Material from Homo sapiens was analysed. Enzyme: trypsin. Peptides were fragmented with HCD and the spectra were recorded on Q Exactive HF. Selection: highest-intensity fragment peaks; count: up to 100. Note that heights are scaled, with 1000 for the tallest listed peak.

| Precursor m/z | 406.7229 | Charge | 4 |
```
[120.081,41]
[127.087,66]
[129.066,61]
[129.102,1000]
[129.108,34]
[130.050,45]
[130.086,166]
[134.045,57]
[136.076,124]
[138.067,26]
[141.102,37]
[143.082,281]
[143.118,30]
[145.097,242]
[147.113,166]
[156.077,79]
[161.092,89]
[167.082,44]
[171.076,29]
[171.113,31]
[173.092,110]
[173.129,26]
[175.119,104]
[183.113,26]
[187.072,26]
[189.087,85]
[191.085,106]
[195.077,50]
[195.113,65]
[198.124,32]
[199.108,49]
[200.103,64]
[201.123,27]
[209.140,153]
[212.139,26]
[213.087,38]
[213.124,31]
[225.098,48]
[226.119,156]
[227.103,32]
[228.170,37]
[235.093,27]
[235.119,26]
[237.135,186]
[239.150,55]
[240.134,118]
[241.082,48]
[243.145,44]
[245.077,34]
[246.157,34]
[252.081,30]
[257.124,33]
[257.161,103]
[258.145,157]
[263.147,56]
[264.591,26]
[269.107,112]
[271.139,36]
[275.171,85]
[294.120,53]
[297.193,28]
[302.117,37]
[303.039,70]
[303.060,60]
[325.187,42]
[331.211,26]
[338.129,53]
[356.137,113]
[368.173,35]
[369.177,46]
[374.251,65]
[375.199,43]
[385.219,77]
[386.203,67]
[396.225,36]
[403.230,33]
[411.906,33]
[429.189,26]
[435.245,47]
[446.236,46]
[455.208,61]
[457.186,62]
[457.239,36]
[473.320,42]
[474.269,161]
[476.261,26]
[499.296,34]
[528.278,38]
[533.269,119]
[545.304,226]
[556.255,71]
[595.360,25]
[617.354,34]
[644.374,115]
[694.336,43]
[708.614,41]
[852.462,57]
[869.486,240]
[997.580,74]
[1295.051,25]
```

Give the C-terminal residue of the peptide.
Lysine (K).

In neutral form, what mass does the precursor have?
The neutral mass is 1622.862 Da, from (m/z − 1.00728) × 4.

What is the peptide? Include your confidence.
ATSMHVKPQVAAQQK (0.99)

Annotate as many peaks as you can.
129.102 [y1-H2O], 130.086 [y1-NH3], 145.097 [a2], 147.113 [y1], 173.092 [b2], 257.161 [y2-H2O], 258.145 [y2-NH3], 271.139 [AAQ internal], 275.171 [y2], 325.187 [PQV internal], 338.129 [SMH-H2O internal], 356.137 [SMH internal], 368.173 [MHV internal], 385.219 [y3-H2O], 386.203 [y3-NH3], 396.225 [PQVA internal], 403.230 [y3], 411.906 [y11 3+], 435.245 [y8 2+], 455.208 [SMHV internal], 457.186 [TSMH internal], 457.239 [y4-NH3], 474.269 [y4], 499.296 [y9 2+], 528.278 [y5-NH3], 545.304 [y5], 617.354 [y11 2+], 644.374 [y6], 852.462 [y8-NH3], 869.486 [y8], 997.580 [y9]

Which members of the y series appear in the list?
y1, y2, y3, y4, y5, y6, y8, y9 and y11.

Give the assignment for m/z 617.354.
The peak at m/z 617.354 is the ion y11 2+, which here means the last 11 residues (HVKPQVAAQQK), charge 2+.

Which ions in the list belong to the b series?
b2.

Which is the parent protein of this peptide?
Villin-1 (VIL1, P09327), residues 377 to 391.